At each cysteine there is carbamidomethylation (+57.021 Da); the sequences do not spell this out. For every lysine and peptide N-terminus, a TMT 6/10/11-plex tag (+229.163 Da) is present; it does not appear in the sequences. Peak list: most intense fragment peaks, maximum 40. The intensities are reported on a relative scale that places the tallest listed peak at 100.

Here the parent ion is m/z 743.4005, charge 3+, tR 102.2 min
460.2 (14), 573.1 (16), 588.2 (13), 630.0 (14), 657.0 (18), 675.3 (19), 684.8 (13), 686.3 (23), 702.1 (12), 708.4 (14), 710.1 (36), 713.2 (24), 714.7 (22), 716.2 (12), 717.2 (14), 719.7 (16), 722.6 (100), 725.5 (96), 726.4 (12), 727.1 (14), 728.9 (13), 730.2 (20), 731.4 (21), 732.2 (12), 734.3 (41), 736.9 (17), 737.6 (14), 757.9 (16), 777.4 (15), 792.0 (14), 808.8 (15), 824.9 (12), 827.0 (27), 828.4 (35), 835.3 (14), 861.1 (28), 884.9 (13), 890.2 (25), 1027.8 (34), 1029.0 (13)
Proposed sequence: TDFLEATGLDLLHLGNNR (probable, 90%)
Theoretical neutral mass: 2227.1800 Da | Mass error: -0.1 ppm | Explained intensity: 18% | Protein: SLIT and NTRK-like protein 5 (Slitrk5, Q810B7) | Protein positions: 427-444 | Measured neutral mass: 2227.180 Da | Stretches of unproven order: T1-E5, A6-L12, G15-N17
Assigned peaks:
460.2 14 y4
573.1 16 y5
588.2 13 unknown
630.0 14 unknown
657.0 18 unknown
675.3 19 unknown
684.8 13 unknown
686.3 23 unknown
702.1 12 unknown
708.4 14 unknown
710.1 36 y6
713.2 24 unknown
714.7 22 unknown
716.2 12 unknown
717.2 14 unknown
719.7 16 unknown
722.6 100 unknown
725.5 96 unknown
726.4 12 unknown
727.1 14 unknown
728.9 13 unknown
730.2 20 unknown
731.4 21 unknown
732.2 12 unknown
734.3 41 unknown
736.9 17 unknown
737.6 14 unknown
757.9 16 unknown
777.4 15 unknown
792.0 14 unknown
808.8 15 unknown
824.9 12 unknown
827.0 27 unknown
828.4 35 b13++
835.3 14 b5
861.1 28 unknown
884.9 13 b14++
890.2 25 unknown
1027.8 34 b17++
1029.0 13 unknown

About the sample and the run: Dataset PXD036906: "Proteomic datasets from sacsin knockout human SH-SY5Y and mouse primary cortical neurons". Derived from Mus musculus. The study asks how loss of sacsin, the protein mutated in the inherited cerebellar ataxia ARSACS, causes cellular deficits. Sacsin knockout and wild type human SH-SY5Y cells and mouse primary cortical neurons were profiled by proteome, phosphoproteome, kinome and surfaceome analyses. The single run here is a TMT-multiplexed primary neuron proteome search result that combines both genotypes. Proteolysis was carried out with trypsin. The experiment used CID for fragmentation. Fragment masses are of low resolution, good to about 0.5 m/z.